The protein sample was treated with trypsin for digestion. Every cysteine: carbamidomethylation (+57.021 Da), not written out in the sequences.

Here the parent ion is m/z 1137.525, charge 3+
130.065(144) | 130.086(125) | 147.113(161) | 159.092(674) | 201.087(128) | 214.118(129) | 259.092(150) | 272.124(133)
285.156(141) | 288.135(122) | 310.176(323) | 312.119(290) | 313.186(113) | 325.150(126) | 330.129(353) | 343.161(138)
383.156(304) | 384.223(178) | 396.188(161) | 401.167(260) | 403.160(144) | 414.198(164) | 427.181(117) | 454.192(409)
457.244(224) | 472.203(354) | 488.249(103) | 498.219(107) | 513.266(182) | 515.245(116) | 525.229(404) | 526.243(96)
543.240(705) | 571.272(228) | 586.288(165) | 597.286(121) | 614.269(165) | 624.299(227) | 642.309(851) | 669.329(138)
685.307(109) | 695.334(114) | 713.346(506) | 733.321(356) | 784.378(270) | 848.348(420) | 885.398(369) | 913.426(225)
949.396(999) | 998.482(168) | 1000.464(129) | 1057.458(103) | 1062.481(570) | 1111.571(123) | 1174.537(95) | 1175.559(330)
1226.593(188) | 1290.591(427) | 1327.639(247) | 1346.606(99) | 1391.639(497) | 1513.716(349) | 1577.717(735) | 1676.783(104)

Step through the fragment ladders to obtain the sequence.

The precursor at m/z 1137.525 with charge 3+ has a neutral mass of 3409.553 Da.

The y-ion series, read from the C-terminus, with a start of 19.018 (water plus a proton):
y1 147.113: +128.095 = K
y2 310.176: +163.063 = Y
y3 457.244: +147.068 = F
y4 586.288: +129.044 = E
y5 733.321: +147.033 = M(+15.99)
y6 848.348: +115.027 = D
y7 949.396: +101.048 = T
y8 1062.481: +113.085 = L/I
y9 1175.559: +113.078 = L/I
y10 1290.591: +115.032 = D
y11 1391.639: +101.048 = T
y12 1577.717: +186.078 = W
y13 1676.783: +99.066 = V
Between the last y ion and the whole peptide (MH+): 1733.78 = an open gap

Stepping through the b ions from the N-terminus, beginning from a proton (1.007):
b2 259.092: +258.085 = a gap consistent with E + E
b3 330.129: +71.037 = A
b4 401.167: +71.038 = A
b5 472.203: +71.036 = A
b6 543.240: +71.037 = A
b7 642.309: +99.069 = V
b8 713.346: +71.037 = A
b9 784.378: +71.032 = A
b10 913.426: +129.048 = E
b11 1000.464: +87.038 = S
b 1346.606: +346.142 = an open gap

Between the cleavages of b 1346.606 and y 1676.783, by the precursor mass: 388.18 = an open gap

That gives {258.085}AAAAVAAES{346.142}{388.18}VWTDLLTDM[Oxidation]EFYK; these steps do not settle the rest. Each L may be isoleucine.

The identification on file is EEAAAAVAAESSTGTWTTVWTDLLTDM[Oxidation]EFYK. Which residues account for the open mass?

EE accounts for the 258.085 gap (calc. 258.085).
STGT accounts for the 346.142 gap (calc. 346.149).
WTT accounts for the 388.18 gap (calc. 388.175).
Whole peptide: calculated 3409.555 Da, measured 3409.553.

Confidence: secure, 99%
Fragment assignments: {"147.113": "y(1)", "310.176": "y(2)", "457.244": "y(3)", "586.288": "y(4)", "733.321": "y(5)", "848.348": "y(6)", "949.396": "y(7)", "1062.481": "y(8)", "1175.559": "y(9)", "1290.591": "y(10)", "1391.639": "y(11)", "1577.717": "y(12)", "1676.783": "y(13)", "259.092": "b(2)", "330.129": "b(3)", "401.167": "b(4)", "472.203": "b(5)", "543.240": "b(6)", "642.309": "b(7)", "713.346": "b(8)", "784.378": "b(9)", "913.426": "b(10)", "1000.464": "b(11)", "1346.606": "b(15)", "130.086": "y(1)-NH3", "885.398": "y(7)-CH4SO", "998.482": "y(8)-CH4SO", "1111.571": "y(9)-CH4SO", "1226.593": "y(10)-CH4SO", "1327.639": "y(11)-CH4SO", "1513.716": "y(12)-CH4SO", "312.119": "b(3)-H2O", "383.156": "b(4)-H2O", "454.192": "b(5)-H2O", "525.229": "b(6)-H2O", "624.299": "b(7)-H2O", "695.334": "b(8)-H2O", "515.245": "a(6)", "201.087": "internal EA", "214.118": "internal AAA", "272.124": "internal EAA", "285.156": "internal AAAA", "288.135": "internal TW", "313.186": "internal AAAV", "343.161": "internal EAAA", "403.160": "internal WTD", "488.249": "internal WTTV", "159.092": "W immonium"}